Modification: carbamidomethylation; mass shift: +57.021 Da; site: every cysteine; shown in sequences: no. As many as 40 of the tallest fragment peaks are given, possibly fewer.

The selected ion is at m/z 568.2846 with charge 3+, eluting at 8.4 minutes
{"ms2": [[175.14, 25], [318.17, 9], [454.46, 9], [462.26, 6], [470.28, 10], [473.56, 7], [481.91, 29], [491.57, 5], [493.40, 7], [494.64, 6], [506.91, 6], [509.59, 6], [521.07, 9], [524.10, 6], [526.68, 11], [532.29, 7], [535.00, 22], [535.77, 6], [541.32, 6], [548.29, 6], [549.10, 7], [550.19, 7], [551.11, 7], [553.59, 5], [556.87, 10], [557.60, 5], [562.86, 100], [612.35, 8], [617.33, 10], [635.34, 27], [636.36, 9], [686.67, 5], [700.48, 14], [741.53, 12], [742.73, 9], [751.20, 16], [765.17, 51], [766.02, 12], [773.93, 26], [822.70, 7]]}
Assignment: RAQNAAENGRPYAER
Estimated probability: 99%
Alternatives: n/a
Mods: none | Precursor error: +1.4 ppm | Explained intensity: 47% | Bonds covered: 8 of 14 | Order taken from the database: A2-N4, N8-R10, P11-A13
Fragment assignments:
765.17	b14++
481.91	y8++
635.34	y5+
773.93	y14++
175.14	y1+
535.00	b10++
700.48	b13++
741.53	b7+
470.28	b4+
617.33	y11++ or y5-H2O+
318.17	y5++
636.36	y5+ M+1
612.35	b6+
541.32	b5+

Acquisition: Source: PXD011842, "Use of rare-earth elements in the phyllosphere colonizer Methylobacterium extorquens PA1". Species: Methylorubrum extorquens PA1. Conditions of this sample: strain: PA1; material: bacterial cells. Protease: trypsin. Acquisition: HCD on Orbitrap Fusion. Fragments were measured at unit resolution, so match them within 0.5 m/z.